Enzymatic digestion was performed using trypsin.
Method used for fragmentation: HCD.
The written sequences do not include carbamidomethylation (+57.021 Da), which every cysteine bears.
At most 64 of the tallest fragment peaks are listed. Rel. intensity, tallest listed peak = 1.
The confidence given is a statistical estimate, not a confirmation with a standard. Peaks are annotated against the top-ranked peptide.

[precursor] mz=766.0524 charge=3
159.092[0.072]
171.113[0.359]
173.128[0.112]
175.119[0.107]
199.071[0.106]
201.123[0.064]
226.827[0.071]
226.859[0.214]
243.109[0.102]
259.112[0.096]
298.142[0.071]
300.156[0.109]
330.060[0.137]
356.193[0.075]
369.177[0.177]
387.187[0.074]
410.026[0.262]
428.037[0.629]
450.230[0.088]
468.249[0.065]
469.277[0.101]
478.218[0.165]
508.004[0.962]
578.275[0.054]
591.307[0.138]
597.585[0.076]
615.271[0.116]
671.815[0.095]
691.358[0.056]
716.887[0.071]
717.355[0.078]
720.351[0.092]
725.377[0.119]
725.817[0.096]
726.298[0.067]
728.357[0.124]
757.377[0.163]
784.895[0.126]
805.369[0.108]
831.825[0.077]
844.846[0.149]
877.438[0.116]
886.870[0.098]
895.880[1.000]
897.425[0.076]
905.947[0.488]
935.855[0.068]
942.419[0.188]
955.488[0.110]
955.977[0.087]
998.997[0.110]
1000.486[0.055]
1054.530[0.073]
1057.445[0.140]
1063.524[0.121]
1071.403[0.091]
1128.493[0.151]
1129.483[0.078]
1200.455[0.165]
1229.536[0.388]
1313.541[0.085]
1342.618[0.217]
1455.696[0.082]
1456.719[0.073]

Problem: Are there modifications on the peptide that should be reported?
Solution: No modifications to list.

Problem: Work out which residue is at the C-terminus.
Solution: Residue: arginine (R).

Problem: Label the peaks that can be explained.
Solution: 171.11 = b2 | 175.12 = y1 | 243.11 = int(GGQ) | 300.16 = b3 | 356.19 = int(GGQL) | 369.18 = b4-H2O | 387.19 = b4 | 468.25 = b5-H2O | 615.27 = y11²⁺ | 671.82 = y12²⁺ | 728.36 = b8 | 784.90 = y14²⁺ | 805.37 = y7 | 877.44 = y16²⁺ | 897.43 = y17-NH3²⁺ | 905.95 = y17²⁺ | 942.42 = y8 | 955.49 = y18²⁺ | 999.00 = y19²⁺ | 1057.45 = y9 | 1063.52 = y20²⁺ | 1128.49 = y10 | 1229.54 = y11 | 1342.62 = y12 | 1455.70 = y13

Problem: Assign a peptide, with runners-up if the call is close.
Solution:
  AVESVGGQLLITADHGNAEQMR 0.99

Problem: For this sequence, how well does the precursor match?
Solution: Theoretical m/z 766.0499; mass error +3.3 ppm.

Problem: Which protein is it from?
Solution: 2,3-bisphosphoglycerate-independent phosphoglycerate mutase (gpmI, Q8XDE9), residues 431 to 452.